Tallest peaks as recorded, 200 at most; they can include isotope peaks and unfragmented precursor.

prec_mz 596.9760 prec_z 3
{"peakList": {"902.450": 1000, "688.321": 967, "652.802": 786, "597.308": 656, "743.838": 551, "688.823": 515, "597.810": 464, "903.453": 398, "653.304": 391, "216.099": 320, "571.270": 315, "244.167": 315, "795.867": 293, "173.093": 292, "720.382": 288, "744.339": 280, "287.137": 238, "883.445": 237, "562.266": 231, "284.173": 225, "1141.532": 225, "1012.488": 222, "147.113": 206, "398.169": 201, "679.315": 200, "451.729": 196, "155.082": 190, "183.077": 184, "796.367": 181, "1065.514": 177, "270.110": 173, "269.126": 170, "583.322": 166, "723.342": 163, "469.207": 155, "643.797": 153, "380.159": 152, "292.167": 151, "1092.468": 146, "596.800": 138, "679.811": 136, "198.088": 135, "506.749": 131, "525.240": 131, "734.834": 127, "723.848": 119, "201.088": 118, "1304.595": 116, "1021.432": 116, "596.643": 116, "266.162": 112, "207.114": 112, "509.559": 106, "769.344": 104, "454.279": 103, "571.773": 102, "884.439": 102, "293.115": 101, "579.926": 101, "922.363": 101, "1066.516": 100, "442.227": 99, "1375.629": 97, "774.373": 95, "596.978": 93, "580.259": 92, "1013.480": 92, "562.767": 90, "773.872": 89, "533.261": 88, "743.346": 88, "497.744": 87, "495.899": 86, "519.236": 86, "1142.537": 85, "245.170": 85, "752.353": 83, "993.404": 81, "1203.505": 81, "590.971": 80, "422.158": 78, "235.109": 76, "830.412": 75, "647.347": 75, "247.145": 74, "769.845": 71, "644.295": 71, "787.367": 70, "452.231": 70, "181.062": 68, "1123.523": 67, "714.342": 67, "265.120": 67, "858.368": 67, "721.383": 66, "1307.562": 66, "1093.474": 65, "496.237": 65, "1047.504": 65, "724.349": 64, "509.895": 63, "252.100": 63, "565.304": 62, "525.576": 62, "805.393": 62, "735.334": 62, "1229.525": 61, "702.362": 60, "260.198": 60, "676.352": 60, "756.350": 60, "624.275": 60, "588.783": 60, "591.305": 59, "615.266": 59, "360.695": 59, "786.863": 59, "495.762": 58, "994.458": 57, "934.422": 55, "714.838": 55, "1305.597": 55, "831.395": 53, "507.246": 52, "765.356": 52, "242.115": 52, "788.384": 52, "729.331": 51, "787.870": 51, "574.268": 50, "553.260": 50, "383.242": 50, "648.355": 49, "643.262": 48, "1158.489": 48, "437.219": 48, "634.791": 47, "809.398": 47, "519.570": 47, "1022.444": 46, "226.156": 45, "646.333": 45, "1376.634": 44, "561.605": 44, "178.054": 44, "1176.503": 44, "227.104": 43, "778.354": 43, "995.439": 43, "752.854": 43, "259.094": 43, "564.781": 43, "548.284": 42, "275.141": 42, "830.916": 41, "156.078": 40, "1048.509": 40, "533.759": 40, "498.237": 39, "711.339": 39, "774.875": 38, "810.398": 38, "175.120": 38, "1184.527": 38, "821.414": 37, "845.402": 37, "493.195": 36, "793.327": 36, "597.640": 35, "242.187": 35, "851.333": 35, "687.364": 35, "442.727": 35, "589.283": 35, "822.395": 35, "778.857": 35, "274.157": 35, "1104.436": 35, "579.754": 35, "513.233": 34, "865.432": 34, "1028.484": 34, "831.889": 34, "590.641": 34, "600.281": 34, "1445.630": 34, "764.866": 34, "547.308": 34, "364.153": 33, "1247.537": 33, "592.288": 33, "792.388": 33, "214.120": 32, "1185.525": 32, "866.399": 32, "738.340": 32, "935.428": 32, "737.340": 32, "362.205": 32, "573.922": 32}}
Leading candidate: KLTPETATHYHFTNK at M+1 (prob. 0.45)
Neutral mass: 1787.906 Da (M+1 peak)
Labelled peaks: y1 (147.11), y3 (362.21), y5 (646.33), y6 (809.40), y8 (1047.50), y12(2+) (723.34), y13(2+) (773.87), y14(2+) (830.41), b2 (242.19), b14(2+) (821.41), y3-NH3(2+) (173.09), y12-H2O(2+) (714.34), y13-H2O(2+) (764.87), y13-NH3(2+) (765.36), prec-H2O(3+) (590.64), prec-NH3(3+) (590.97), prec(3+) (596.64), prec-NH3(3+) M+1 (591.31), prec(3+) M+1 (596.98), y12-H2O(2+) M+1 (714.84), y12(2+) M+1 (723.85), y12(2+) M+2 (724.35), y13(2+) M+1 (774.37), y13(2+) M+2 (774.88), y6 M+1 (810.40), y14(2+) M+1 (830.92), y8 M+1 (1048.51)

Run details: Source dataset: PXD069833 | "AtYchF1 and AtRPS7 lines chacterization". Species of origin: Arabidopsis thaliana. Sample conditions: material: whole seedlings; time: 11 days old. Proteolysis: trypsin. These are HCD spectra acquired on Orbitrap Fusion Lumos.